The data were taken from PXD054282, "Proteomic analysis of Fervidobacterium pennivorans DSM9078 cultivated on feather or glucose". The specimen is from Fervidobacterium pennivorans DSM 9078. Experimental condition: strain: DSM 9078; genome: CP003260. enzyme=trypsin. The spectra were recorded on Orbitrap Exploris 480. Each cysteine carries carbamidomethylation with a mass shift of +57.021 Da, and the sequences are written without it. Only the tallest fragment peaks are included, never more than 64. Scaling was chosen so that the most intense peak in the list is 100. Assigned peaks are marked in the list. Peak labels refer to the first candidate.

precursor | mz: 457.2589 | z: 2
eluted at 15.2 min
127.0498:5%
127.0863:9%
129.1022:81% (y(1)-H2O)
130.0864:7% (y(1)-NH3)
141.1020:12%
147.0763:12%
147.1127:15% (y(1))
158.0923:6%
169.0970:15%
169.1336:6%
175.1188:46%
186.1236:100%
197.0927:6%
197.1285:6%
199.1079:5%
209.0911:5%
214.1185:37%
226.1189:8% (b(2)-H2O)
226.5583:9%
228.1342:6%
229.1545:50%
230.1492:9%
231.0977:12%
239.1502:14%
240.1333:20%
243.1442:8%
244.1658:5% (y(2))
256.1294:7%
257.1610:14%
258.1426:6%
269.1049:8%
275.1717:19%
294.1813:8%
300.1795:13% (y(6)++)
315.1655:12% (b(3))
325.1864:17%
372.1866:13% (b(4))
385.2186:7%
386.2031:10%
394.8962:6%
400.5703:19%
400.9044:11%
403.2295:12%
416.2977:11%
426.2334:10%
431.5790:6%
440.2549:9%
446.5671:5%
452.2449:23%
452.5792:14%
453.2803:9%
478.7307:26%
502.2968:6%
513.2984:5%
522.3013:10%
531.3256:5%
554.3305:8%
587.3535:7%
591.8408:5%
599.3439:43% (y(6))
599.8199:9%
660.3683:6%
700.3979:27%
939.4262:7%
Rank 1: KDAGGIQPK (high, 90%)
Mods: none
Elemental formula: C39H68N12O13
Precursor mass error: +0.4 ppm
Intensity explained: 21%
Bond coverage: 4 of 8
From protein: CRISPR-associated helicase Cas3 (cas3, A0A7C4RZ59)
Protein positions: 225-233
Species: Fervidobacterium pennivorans